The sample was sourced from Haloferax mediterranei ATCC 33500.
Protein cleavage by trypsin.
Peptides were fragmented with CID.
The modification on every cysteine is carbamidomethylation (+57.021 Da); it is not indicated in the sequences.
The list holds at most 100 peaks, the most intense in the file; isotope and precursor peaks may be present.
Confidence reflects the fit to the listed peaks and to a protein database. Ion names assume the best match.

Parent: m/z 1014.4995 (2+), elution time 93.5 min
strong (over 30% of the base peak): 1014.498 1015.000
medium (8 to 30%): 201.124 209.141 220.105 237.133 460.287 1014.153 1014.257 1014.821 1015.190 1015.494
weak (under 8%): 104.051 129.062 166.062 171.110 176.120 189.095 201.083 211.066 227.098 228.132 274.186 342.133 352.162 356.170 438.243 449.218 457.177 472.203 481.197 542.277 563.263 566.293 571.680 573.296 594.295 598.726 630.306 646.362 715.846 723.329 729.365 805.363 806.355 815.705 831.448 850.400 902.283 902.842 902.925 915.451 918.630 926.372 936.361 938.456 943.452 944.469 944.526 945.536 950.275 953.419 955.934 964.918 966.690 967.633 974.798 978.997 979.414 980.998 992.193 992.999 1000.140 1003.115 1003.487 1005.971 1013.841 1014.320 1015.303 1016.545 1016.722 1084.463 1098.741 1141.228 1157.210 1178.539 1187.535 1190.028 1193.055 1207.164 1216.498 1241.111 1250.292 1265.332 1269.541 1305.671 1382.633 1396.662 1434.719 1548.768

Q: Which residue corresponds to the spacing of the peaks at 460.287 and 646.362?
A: Difference 186.075, in line with tryptophan (W) (residue mass 186.079).

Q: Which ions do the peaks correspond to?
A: 274.186 -> y2 +VR; 460.287 -> y4 +SV; 646.362 -> y5 +W; 831.448 -> y7 +NA; 944.526 -> y8 +L; 1305.671 -> y11 +TEM; 1434.719 -> y12 +E; 237.133 -> b2 +VH; 352.162 -> b3 +D; 481.197 -> b4 +E; 594.295 -> b5 +L; 723.329 -> b6 +E; 953.419 -> b8 +TE; 1084.463 -> b9 +M; 1382.633 -> b12 +LNA; 806.355 -> b7-18; 209.141 -> a2; 566.293 -> a5; 1005.971 -> prec-17^2; 1014.498 -> prec^2; 104.051 -> imm(M); 945.536 -> y8 M+1; 1015.000 -> prec^2 M+1; 1015.494 -> prec^2 M+2

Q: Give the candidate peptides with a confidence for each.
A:
#1 VHDELETEMLNAWSVVR (near certain, 99%)

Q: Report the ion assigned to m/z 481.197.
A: m/z 481.197 corresponds to b4, i.e. the first 4 residues (VHDE), charge 1+.

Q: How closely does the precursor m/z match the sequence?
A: The calculated m/z is 1014.4964, so the error is +3.1 ppm.

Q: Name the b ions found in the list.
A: b2, b3, b4, b5, b6, b8, b9 and b12.

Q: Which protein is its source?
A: Glutamate dehydrogenase (gdhA1, I3R6K7), residues 390 to 406.